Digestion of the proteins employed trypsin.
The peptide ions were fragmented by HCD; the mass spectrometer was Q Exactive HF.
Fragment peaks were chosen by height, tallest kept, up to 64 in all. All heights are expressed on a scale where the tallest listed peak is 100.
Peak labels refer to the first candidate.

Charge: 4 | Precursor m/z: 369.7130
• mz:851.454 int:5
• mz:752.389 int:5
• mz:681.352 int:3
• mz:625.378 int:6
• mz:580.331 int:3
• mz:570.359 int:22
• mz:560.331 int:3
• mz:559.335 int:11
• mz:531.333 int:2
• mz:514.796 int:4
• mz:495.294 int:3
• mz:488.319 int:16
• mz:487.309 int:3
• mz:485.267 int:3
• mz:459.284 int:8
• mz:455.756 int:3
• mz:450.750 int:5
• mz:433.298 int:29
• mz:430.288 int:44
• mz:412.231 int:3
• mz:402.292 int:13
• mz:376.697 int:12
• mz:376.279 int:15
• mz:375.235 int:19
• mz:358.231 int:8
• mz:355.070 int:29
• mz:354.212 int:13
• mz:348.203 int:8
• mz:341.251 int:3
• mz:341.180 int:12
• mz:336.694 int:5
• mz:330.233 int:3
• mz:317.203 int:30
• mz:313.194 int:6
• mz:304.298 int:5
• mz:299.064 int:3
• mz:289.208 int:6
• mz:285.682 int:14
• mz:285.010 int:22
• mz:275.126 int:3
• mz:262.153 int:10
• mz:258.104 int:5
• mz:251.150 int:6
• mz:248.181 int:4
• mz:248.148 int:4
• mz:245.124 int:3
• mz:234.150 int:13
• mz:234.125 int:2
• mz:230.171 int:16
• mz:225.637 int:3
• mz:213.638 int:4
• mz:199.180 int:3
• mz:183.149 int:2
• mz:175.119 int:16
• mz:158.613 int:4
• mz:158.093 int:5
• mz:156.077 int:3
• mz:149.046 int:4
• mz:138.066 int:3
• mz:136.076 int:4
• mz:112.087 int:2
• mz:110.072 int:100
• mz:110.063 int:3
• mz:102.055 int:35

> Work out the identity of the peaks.
175.119 = y1 +R; 262.153 = y2 +S; 375.235 = y3 +I; 488.319 = y4 +L; 625.378 = y5 +H; 313.194 = y5^2; 455.756 = y8^2 +DAV; 358.231 = b1 +[TMT6plex]-Q; 495.294 = b2 +H; 248.148 = b2^2; 681.352 = b4 +AD; 341.180 = b4^2; 752.389 = b5 +A; 376.697 = b5^2; 851.454 = b6 +V; 158.093 = y1-17; 245.124 = y2-17; 354.212 = y6-17^2; 330.233 = a1; 110.072 = imm H; 112.087 = imm R-17; 230.171 = intact tag

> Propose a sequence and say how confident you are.
[TMT6plex]-QHADAVHLISR
Estimated confidence: 0.99
Other possibilities: none

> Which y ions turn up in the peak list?
y1, y2, y3, y4, y5 and y8.

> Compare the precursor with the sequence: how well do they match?
Using the theoretical m/z of 369.7125, one obtains an error of +1.5 ppm.

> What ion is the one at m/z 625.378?
m/z: 625.378 | Ion: y5 | Description: the last 5 residues (HLISR), charge 1+

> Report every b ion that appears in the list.
b1, b2, b4, b5 and b6.